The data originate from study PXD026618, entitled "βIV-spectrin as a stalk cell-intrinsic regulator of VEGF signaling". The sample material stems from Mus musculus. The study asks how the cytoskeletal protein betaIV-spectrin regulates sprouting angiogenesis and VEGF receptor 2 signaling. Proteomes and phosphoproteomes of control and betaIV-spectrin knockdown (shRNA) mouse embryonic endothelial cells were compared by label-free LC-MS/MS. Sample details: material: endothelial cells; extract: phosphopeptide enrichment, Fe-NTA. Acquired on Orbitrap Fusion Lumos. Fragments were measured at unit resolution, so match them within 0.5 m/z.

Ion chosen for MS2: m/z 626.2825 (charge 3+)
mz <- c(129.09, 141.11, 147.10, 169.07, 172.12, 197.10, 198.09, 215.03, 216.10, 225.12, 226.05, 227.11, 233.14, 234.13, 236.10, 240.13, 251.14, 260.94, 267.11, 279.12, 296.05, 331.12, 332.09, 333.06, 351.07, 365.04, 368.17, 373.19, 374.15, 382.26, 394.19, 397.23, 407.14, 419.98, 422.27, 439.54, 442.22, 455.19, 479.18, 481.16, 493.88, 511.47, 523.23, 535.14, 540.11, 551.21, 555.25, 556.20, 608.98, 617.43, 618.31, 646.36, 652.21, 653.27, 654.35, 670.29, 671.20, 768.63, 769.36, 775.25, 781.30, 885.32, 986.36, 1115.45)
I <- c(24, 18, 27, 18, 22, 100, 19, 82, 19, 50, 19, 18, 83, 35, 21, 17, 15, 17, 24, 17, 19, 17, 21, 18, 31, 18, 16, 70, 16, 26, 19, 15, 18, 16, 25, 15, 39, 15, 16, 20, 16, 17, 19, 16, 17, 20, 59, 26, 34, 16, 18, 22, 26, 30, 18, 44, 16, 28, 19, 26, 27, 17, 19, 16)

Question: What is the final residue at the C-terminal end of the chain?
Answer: Lysine, i.e. K.

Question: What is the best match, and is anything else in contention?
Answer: ELGNIHETSQDLS[Phospho]PEK
Match confidence: near certain
Could also be: none

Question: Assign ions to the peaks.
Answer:
  147.10 y1
  373.19 y3
  540.11 y4
  653.27 y5
  129.09 y1-H2O
  442.22 y4-H3PO4
  523.23 y4-NH3
  670.29 y6-H3PO4
  1115.45 y10-H3PO4
  225.12 b2-H2O
  646.36 b6-H2O
  215.03 a2
  397.23 b7²⁺ or b4-NH3
  555.25 b10²⁺ or y5-H3PO4
  374.15 y3+i
  671.20 y6-H3PO4+i

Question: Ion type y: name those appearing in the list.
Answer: y1, y3, y4 and y5.

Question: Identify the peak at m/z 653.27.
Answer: The ion y5 accounts for m/z 653.27: the last 5 residues (LSPEK), charge 1+.